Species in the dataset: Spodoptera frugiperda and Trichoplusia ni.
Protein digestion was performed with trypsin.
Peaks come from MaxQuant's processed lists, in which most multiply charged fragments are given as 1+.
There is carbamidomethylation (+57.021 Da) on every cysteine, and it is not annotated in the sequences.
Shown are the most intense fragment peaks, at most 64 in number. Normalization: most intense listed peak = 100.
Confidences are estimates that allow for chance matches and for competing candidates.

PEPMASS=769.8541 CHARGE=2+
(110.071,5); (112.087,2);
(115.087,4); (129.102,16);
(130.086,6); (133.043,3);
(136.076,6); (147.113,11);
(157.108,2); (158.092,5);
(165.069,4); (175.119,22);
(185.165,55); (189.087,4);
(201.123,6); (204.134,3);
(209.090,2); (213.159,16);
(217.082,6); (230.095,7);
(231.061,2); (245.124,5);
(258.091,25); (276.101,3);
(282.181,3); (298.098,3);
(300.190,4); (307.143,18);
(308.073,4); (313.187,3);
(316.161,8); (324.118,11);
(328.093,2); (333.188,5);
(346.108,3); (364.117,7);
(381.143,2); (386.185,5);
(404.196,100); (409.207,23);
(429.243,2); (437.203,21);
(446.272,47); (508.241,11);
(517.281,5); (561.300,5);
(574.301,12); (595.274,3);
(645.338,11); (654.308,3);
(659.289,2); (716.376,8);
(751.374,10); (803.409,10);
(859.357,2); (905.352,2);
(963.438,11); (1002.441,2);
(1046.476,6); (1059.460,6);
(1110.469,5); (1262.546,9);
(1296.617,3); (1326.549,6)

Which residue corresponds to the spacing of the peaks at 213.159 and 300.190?
Difference 87.031, in line with serine (S) (residue mass 87.032).

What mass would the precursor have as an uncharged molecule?
1537.694 Da, the result of (m/z minus 1.00728) times 2.

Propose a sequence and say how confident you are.
VISEM(+15.99)CSAAGLPCK - 0.99

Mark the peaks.
404.196: y3, 185.165: a2, 258.091: PC internal, 307.143: y2, 213.159: b2, 129.102: y1-H2O, 574.301: y5, 645.338: y6, 963.438: y9, 147.113: y1, 803.409: y8, 1262.546: y12-CH4SO, 716.376: y7, 230.095: PC-CO internal, 364.117: SEM(+15.99) internal, 1326.549: y12, 217.082: SE internal, 1046.476: y10-CH4SO, 201.123: IS internal, 130.086: y1-NH3, 517.281: y4, 1110.469: y10, 386.185: y3-H2O, 300.190: b3, 308.073: M(+15.99)C internal, 189.087: SE-CO internal, 346.108: SEM(+15.99)-H2O internal, 282.181: b3-H2O, 133.043: imm C(cam), 313.187: AAGL internal

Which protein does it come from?
SFRICE_008954 (SFRICE_008954, A0A2H1VZQ4, Spodoptera frugiperda), residues 957 to 970; number of other genes with the same peptide: 1.

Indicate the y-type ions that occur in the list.
y1, y2, y3, y4, y5, y6, y7, y8, y9, y10 and y12.

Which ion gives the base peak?
Peak at m/z 404.196, assigned y3: the last 3 residues (PCK), charge 1+.

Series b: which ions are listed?
b2 and b3.